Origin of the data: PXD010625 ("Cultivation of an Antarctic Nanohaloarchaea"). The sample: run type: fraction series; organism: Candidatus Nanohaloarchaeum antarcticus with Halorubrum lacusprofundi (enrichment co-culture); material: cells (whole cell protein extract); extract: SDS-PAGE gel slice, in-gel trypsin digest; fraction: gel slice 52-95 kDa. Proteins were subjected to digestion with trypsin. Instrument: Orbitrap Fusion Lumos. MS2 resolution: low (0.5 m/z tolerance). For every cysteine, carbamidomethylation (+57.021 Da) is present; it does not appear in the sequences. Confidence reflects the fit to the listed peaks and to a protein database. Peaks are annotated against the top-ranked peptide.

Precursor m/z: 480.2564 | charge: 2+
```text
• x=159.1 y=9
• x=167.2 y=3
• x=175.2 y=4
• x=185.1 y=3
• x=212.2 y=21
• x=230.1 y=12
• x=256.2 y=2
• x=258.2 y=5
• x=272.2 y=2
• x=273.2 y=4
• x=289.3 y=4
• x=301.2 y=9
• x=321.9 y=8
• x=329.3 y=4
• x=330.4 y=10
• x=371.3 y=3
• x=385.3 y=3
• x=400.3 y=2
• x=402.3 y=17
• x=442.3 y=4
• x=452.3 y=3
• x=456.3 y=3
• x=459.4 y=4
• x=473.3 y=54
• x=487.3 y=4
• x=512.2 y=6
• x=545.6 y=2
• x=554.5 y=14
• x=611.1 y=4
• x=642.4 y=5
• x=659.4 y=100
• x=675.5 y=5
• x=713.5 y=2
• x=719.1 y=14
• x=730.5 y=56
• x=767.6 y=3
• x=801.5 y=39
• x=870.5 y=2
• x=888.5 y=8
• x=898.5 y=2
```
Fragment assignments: y1 +R (175.2), y2 +N (289.3), y3 +L (402.3), y4 +A (473.3), y5 +W (659.4), y5 2+ (330.4), y6 +A (730.5), y7 +A (801.5), y8 +S (888.5), b3 +ASA (230.1), b4 +A (301.2), b5 +W (487.3), y2-NH3 (272.2), y3-NH3 (385.3), y4-NH3 (456.3), y5-NH3 (642.4), y6-NH3 (713.5), y8-H2O (870.5), b3-H2O (212.2), a4 (273.2), a5 (459.4)
Rank 1: ASAAWALNR
Probability: 99%
Alternative assignments: none
Molecular formula: C42H66N14O12
Monoisotopic mass: 958.4985 Da
Mass error: -0.2 ppm
Cleavages seen: 8 of 8
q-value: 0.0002
Measured neutral mass: 958.498 Da